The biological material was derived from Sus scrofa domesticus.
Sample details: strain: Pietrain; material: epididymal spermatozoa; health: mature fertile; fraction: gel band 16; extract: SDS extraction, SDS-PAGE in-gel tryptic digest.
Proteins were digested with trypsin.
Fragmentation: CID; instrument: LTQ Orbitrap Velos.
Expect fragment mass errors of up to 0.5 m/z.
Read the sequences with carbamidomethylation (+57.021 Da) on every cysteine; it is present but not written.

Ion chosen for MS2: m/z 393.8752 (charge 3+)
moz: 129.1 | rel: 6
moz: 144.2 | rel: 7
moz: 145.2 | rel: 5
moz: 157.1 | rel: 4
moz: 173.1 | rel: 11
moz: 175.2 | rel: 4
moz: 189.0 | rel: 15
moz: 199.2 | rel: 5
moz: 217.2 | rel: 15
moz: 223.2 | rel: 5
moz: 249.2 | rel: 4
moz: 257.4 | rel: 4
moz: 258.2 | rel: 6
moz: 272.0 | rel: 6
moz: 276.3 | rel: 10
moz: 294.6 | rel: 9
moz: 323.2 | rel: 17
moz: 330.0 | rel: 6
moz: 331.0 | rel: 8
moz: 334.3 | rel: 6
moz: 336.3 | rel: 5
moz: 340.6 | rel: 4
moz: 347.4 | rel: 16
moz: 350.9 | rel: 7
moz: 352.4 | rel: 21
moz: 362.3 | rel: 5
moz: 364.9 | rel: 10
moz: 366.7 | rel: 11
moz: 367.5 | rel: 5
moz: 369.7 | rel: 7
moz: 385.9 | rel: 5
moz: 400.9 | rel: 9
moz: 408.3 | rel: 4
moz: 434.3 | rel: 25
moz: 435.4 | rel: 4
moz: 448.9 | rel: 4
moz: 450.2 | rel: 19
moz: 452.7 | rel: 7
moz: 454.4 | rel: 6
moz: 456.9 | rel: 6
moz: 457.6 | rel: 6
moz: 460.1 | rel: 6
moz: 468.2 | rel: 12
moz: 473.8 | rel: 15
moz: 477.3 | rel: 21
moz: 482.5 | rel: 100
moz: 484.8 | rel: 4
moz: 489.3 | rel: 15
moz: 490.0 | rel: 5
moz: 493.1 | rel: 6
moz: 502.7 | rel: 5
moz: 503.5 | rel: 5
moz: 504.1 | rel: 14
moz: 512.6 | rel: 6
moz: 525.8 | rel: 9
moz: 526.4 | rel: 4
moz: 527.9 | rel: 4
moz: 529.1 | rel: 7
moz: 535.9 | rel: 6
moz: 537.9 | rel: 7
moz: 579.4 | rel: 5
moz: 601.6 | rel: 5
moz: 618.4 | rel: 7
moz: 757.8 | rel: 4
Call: DTYRPLSATR (near certain)
Modifications: none; Elemental formula: C50H82N16O17; Share of listed intensity explained: 36%; Bond coverage: 6 of 9; Neutral mass: 1178.604 Da; Order not shown by the fragments: D1-T2, R4-L6
Assigned peaks: y(1) at 175.2; y(2) at 276.3; y(3) at 347.4; y(4) at 434.3; y(7)^2 at 400.9; y(8)^2 at 482.5; b(2) at 217.2; b(2)-H2O at 199.2; b(6)-H2O^2 at 364.9; a(3) at 352.4; y(4) M+1 at 435.4